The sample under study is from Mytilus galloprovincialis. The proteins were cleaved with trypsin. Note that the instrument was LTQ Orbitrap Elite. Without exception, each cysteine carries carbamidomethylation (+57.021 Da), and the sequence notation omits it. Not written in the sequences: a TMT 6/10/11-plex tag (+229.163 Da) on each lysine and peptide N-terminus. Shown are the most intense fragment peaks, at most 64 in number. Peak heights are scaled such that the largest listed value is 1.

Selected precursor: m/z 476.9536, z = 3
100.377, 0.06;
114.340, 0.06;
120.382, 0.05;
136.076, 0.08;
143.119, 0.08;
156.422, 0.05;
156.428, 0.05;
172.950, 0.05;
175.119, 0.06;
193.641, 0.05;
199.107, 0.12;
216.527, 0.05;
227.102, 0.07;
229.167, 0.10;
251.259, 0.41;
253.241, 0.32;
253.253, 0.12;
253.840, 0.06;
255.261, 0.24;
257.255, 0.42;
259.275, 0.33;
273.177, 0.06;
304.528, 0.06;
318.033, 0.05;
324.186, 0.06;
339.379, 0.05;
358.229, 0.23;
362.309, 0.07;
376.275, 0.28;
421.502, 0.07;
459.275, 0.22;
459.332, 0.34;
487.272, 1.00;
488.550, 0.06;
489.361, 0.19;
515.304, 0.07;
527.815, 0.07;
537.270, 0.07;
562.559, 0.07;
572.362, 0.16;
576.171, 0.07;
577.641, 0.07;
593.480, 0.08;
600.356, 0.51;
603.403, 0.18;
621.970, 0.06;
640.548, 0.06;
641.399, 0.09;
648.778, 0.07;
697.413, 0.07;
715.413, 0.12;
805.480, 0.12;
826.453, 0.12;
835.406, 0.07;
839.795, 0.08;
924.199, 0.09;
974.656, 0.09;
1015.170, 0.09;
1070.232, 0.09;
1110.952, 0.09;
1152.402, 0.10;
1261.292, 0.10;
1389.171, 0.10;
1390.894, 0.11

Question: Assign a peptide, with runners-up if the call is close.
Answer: QELPENLK
Assignment confidence: 0.99
Competing matches: none

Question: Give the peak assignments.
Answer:
- 376.275: y1
- 489.361: y2
- 603.403: y3
- 358.229: b1
- 487.272: b2
- 600.356: b3
- 697.413: b4
- 826.453: b5
- 715.413: y4-NH3
- 459.275: a2
- 572.362: a3

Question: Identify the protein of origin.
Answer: Dynein heavy chain, axonemal (MGAL_10B085544, A0A8B6FT09), residues 2104 to 2111 (shared; other genes: 3).

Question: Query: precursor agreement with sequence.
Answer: Theoretical m/z 476.9536; mass error 0.0 ppm.

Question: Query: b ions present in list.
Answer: b1, b2, b3, b4 and b5.

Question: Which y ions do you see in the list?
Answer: y1, y2 and y3.